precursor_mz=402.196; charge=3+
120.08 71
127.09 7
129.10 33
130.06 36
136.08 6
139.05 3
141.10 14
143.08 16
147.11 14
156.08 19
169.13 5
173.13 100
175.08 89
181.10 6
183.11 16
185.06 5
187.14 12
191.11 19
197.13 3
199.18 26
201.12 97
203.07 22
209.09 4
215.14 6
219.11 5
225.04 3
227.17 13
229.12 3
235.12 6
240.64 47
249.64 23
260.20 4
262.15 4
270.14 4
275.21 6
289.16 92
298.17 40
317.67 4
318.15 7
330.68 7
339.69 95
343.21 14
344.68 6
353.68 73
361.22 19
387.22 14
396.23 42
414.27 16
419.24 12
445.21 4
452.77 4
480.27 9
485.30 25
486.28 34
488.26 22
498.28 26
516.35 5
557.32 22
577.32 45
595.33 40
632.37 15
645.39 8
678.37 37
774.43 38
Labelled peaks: 262.15 y2 +SR; 361.22 y3 +V; 498.28 y4 +H; 249.64 y4(2+); 595.33 y5 +P; 298.17 y5(2+); 445.21 y7(2+) +IT(+79.97); 203.07 b2 +DS; 343.21 y3-H2O; 480.27 y4-H2O; 240.64 y4-H2O(2+); 577.32 y5-H2O; 289.16 y5-H2O(2+); 678.37 y6-H3PO4; 339.69 y6-H3PO4(2+); 396.23 y7-H3PO4(2+); 452.77 y8-H3PO4(2+); 185.06 b2-H2O
Peptide: DSLIT(+79.97)PHVSR
P(correct): 0.99
Modified residues: phosphorylation on T5
Formula: C48H82N15O19P
Explained intensity: 37%
Bond coverage: 6 of 9
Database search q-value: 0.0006
Precursor neutral mass: 1203.566 Da

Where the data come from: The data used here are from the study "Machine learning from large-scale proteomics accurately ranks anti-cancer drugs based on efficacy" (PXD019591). The sample was taken from Homo sapiens. Digest: trypsin. The experiment used Q Exactive Plus as its mass spectrometer.